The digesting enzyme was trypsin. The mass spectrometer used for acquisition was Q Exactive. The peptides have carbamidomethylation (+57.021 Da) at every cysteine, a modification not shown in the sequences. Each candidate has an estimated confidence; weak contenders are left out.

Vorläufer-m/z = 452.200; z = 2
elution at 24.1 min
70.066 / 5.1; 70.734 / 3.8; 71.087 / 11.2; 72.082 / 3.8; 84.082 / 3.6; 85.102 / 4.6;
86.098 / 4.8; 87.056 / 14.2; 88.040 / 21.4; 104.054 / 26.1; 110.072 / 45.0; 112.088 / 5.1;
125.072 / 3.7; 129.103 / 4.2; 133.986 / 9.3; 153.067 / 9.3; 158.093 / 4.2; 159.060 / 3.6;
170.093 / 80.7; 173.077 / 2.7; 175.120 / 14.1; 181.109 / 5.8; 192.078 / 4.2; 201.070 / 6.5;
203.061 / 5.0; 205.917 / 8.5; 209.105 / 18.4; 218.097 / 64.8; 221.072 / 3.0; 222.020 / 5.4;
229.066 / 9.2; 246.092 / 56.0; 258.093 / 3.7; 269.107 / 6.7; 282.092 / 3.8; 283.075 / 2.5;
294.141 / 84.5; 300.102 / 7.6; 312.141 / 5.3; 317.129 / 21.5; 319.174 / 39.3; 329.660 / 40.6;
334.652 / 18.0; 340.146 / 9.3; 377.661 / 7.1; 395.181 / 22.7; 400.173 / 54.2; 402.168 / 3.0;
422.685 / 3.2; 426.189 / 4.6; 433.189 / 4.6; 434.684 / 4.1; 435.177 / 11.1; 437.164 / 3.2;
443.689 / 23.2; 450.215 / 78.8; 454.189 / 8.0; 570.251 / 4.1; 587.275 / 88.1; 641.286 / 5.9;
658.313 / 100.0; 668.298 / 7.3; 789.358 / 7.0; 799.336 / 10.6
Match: NMAHMGSR
Reliability: 99%
Molecular formula: C34H58N14O11S2; Monoisotopic mass: 902.3851 Da; Share of listed intensity explained: 70%
Matched peaks:
* 87.056 = a1
* 104.054 = immonium M
* 110.072 = immonium H
* 112.088 = immonium R-17
* 158.093 = y1-17
* 175.120 = y1
* 181.109 = int. AH-28
* 209.105 = int. AH
* 218.097 = a2
* 229.066 = b2-17
* 246.092 = b2
* 269.107 = int. HM
* 294.141 = y5(2+)
* 300.102 = b3-17
* 317.129 = b3
* 319.174 = y3
* 329.660 = y6(2+)
* 340.146 = int. MAH
* 395.181 = y7(2+)
* 433.189 = y4-17
* 437.164 = b4-17
* 443.689 = parent-17(2+)
* 450.215 = y4
* 454.189 = b4
* 570.251 = y5-17
* 587.275 = y5
* 641.286 = y6-17
* 658.313 = y6
* 789.358 = y7